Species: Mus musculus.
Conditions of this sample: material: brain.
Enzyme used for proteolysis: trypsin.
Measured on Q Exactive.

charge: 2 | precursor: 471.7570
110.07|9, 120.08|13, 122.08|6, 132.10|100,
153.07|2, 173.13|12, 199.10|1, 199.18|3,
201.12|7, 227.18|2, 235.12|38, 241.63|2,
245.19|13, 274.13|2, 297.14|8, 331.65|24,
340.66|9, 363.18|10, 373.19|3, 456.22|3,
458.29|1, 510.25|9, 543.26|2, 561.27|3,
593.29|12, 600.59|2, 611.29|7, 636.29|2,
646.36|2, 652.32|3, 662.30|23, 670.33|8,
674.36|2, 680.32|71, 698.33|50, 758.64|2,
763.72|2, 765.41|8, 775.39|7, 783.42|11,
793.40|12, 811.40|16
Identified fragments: y1 = 132.10, b7-H2O = 680.32, b7 = 698.33, b2 = 235.12, b8 = 811.40, imm. F = 120.08, y2 = 245.19, SI-CO internal = 173.13, b6-H2O = 593.29, b8-H2O = 793.40, b4 = 363.18, imm. H = 110.07, b7-H2O^2 = 340.66, b5 = 510.25, b6-H2O^2 = 297.14, a7 = 670.33, SI internal = 201.12, b6 = 611.29, PGAF internal = 373.19, PGAFTS internal = 561.27, y2-H2O = 227.18, b3-H2O = 274.13
Matches:
#1 HPGAFTSIL | 0.99
Matched intensity: 79% | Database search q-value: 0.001 | Precursor neutral mass: 941.499 Da | Specificity: one end was not made by the enzyme | Order not shown by the fragments: H1-P2, G3-A4